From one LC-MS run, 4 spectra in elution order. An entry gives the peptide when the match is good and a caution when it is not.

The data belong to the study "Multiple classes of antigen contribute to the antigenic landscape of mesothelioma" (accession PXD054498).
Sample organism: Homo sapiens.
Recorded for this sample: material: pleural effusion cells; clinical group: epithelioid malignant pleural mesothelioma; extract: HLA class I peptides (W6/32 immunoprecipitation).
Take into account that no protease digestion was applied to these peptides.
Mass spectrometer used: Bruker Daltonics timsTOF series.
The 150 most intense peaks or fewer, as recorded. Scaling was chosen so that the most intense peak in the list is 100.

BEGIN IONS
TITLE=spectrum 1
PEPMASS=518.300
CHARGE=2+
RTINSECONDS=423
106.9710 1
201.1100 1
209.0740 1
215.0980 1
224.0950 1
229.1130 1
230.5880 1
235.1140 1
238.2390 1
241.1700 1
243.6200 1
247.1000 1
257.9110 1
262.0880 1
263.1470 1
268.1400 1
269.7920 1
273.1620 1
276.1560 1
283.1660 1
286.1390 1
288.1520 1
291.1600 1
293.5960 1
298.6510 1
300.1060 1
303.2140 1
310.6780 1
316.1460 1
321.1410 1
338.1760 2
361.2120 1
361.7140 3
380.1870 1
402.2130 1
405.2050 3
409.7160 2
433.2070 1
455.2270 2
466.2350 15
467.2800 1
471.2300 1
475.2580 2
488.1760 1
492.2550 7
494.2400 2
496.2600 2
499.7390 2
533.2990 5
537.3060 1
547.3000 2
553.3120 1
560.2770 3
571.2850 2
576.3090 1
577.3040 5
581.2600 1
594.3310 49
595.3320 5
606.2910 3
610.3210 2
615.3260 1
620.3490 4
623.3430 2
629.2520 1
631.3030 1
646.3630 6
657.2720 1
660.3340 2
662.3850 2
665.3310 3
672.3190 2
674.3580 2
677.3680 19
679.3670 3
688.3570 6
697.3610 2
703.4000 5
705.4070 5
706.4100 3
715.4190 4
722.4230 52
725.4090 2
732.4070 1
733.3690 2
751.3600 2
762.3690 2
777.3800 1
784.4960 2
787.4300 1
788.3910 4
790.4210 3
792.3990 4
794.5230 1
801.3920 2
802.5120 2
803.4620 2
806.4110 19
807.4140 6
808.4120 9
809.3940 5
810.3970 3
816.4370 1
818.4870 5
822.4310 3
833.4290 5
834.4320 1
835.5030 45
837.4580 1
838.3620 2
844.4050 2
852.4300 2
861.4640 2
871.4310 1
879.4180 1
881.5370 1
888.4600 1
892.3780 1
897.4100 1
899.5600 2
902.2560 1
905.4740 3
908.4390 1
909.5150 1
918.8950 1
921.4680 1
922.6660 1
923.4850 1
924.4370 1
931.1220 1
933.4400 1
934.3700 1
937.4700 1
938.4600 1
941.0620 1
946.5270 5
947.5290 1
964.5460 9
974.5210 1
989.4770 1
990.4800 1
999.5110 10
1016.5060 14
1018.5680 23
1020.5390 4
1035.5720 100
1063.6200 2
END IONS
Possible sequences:
1. AEIKKQYR | 99%
Calculated mass: 1034.5873 Da; Source protein: Translocation protein SEC63 homolog (SEC63, Q9UGP8); Organism: Homo sapiens; Order not fixed by the main ion series: none
Peak identities: 338.18: y2+, 361.71: y5++, 466.24: y3+, 576.31: y4-H2O+, 577.30: y4-NH3+, 594.33: y4+, 595.33: y4+ 13C, 722.42: y5+, 818.49: y6-NH3+, 835.50: y6+, 861.46: b7+, 946.53: y7-H2O+, 947.53: y7-H2O+ 13C, 964.55: y7+, 1035.57: p+

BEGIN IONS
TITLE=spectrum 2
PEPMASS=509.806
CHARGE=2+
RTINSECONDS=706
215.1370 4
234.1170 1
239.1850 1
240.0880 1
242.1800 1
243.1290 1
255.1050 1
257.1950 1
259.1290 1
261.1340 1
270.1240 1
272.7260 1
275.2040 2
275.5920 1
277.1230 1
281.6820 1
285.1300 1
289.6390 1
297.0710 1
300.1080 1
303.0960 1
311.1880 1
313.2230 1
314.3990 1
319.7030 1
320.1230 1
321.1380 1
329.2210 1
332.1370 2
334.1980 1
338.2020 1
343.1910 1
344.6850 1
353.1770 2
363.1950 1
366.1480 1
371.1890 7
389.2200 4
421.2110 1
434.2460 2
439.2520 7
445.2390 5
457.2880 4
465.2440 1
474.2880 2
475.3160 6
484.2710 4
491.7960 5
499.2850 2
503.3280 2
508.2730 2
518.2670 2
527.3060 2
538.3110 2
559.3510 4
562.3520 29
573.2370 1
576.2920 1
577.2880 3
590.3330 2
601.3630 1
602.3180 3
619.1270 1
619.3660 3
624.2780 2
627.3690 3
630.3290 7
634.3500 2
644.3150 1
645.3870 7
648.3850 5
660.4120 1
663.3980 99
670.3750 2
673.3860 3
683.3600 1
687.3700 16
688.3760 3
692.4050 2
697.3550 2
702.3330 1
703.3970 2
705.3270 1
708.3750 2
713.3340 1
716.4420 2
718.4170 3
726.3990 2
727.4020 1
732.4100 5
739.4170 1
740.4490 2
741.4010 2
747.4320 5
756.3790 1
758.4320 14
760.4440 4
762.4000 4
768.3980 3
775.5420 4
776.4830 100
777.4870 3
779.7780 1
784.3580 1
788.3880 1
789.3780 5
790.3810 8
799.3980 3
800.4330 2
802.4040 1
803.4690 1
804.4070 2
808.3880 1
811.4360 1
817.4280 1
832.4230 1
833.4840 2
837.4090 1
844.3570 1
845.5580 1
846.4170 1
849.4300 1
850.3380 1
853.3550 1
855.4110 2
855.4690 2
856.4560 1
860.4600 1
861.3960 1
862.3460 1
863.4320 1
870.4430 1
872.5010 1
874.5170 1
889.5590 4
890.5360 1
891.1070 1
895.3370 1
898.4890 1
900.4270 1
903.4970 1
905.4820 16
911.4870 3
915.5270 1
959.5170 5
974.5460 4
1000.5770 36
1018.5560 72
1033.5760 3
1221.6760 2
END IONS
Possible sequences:
1. EIITSSIKK | 98%
Calculated mass: 1017.6070 Da; Source protein: Protein BRICK1 (BRK1, Q8WUW1); Organism: Homo sapiens; Order not fixed by the main ion series: S6-I7
Peak identities: 215.14: a2+, 242.18: int IK, 243.13: b2+, 257.20: y2-H2O+, 275.20: y2+, 281.68: y5++, 338.20: b3-H2O+, 439.25: b4-H2O+, 475.32: y4+, 562.35: y5+, 645.39: y6-H2O+, 663.40: y6+, 726.40: b7-H2O+, 727.40: b7-H2O+ 13C, 776.48: y7+, 777.49: y7+ 13C, 855.47: b8-NH3+, 872.50: b8+, 889.56: y8+

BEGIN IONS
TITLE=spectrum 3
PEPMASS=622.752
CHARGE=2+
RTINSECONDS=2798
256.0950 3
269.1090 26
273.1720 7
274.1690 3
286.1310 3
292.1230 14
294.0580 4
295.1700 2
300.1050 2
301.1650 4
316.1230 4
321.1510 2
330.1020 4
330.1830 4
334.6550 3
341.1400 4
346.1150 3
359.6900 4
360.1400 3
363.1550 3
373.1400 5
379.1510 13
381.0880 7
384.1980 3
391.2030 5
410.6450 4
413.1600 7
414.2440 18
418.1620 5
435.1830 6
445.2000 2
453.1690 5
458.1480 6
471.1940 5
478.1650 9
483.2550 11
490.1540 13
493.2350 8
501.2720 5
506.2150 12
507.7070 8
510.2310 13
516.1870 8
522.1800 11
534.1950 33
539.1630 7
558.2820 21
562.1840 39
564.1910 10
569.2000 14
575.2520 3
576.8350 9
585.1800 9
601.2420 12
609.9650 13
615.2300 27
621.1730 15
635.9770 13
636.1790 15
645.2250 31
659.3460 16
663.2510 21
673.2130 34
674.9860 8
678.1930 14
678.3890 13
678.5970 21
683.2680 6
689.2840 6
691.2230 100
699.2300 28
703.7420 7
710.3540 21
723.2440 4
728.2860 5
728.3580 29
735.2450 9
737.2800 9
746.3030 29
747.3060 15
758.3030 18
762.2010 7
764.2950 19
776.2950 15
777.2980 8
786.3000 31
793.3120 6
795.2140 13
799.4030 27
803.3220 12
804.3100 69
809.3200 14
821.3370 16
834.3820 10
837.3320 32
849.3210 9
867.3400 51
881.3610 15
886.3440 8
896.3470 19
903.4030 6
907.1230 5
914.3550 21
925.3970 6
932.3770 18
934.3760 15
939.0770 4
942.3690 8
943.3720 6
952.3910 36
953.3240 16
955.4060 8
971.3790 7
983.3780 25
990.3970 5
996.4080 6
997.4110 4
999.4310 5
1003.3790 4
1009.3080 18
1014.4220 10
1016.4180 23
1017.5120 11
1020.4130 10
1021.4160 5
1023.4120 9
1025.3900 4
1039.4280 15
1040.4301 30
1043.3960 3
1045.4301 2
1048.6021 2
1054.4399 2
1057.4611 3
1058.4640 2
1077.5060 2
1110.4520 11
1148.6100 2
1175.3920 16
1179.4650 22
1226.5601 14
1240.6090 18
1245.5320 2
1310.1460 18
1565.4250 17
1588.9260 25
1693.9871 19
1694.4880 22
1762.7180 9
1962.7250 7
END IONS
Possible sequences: none found

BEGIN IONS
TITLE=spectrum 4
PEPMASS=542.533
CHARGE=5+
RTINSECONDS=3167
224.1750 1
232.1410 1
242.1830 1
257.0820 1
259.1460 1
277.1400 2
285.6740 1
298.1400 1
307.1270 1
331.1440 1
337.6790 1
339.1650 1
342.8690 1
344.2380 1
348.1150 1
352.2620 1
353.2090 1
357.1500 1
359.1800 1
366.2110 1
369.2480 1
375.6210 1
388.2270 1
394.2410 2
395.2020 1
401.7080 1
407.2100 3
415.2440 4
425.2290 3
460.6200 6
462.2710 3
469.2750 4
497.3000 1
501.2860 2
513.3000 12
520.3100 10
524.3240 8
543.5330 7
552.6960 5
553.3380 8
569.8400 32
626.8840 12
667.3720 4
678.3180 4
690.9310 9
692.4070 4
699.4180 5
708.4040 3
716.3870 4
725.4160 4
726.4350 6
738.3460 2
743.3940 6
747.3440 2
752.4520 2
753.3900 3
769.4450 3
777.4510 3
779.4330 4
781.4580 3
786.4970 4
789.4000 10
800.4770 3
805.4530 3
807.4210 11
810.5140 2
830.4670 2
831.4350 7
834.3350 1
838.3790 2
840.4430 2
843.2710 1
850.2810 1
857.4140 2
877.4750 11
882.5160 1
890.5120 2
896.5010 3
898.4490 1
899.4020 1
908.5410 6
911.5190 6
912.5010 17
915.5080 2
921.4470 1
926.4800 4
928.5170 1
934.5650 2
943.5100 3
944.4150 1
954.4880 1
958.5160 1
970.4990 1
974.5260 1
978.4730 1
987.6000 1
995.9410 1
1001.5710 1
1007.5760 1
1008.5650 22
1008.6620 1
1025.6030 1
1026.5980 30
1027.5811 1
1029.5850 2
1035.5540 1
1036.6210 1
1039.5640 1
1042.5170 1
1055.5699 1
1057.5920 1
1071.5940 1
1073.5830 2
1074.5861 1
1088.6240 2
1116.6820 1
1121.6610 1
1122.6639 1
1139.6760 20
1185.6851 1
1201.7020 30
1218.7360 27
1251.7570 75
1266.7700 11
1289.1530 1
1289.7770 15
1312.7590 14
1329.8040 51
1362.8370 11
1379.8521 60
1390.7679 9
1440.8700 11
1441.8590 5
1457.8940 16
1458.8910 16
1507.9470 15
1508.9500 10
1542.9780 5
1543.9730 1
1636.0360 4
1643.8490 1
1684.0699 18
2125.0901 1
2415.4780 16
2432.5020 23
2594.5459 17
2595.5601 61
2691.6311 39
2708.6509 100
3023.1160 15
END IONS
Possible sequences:
1. LYSRAVRNLKKKLLPWQRRGLL | 90%
Calculated mass: 2707.6602 Da; Source protein: SURP and G-patch domain-containing protein 2 (SUGP2, Q8IX01); Organism: Homo sapiens; Order not fixed by the main ion series: S3-L9, P15-L22
Peak identities: 242.18: int LK, 460.62: y11+++, 513.30: y8++, 524.32: b13+++, 569.84: y9++, 911.52: y7-NH3+, 943.51: b8-NH3+, 1008.57: y8-NH3+, 1201.70: b10+, 1251.76: y10+, 1289.78: y21-NH3++, 1329.80: b11+, 1362.84: y11-NH3+, 1379.85: y11+, 1440.87: b12-NH3+, 1441.86: b12-NH3+ 13C, 1457.89: b12+, 1458.89: b12+ 13C, 1507.95: y12+, 1508.95: y12+ 13C, 1636.04: y13+, 1684.07: b14+, 2415.48: y20-NH3+, 2432.50: y20+, 2595.56: y21+, 2708.65: p+